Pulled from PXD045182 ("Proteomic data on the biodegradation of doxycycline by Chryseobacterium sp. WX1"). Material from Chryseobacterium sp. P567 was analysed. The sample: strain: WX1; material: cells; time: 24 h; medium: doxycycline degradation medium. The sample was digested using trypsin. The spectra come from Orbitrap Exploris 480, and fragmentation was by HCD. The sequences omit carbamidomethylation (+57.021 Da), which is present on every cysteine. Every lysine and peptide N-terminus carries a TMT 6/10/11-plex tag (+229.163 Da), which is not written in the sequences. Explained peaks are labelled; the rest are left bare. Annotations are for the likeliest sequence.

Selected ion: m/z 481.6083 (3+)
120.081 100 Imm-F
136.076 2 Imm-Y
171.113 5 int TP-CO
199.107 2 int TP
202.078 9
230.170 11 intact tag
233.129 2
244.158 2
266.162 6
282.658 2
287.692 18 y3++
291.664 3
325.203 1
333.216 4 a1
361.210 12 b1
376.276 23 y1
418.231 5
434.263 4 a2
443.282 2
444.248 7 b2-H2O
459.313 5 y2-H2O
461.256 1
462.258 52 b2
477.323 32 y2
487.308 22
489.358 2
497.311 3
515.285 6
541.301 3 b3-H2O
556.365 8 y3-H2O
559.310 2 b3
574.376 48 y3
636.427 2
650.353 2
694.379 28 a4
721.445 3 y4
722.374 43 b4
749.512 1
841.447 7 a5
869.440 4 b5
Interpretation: MTPYFPTK - 99%
Modified residues: only the fixed ones
Calculated mass: 1441.8045 Da
Backbone bonds with an ion: 7 of 7
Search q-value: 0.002